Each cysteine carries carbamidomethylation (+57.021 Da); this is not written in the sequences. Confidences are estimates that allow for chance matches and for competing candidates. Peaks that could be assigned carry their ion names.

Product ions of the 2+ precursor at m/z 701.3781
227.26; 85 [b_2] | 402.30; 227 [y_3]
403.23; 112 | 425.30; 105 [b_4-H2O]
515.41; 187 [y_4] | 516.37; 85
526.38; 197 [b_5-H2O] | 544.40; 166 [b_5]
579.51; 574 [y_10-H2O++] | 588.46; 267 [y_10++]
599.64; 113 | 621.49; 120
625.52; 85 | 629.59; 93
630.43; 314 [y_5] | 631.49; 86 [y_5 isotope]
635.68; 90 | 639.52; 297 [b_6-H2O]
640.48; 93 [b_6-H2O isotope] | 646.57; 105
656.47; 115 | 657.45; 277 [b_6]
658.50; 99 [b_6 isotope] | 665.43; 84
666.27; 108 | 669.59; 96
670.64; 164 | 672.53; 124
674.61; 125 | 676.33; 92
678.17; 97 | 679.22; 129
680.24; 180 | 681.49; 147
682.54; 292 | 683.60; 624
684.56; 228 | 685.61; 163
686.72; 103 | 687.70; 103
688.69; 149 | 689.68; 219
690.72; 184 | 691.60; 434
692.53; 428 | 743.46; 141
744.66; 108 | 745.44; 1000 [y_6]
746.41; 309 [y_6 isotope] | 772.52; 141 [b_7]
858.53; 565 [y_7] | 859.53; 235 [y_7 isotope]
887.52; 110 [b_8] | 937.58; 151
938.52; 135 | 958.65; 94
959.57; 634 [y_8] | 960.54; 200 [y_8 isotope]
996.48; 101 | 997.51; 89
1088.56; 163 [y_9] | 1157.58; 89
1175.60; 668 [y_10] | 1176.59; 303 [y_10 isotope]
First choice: LLSETIDDLNIR (0.99)
Monoisotopic mass: 1400.7511 Da
Explained intensity: 54%
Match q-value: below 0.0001

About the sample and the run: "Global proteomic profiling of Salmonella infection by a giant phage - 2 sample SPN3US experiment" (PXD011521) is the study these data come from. The peptides result from digestion with trypsin. For these measurements the instrument was LTQ Orbitrap Velos. Fragment masses are of low resolution, good to about 0.5 m/z.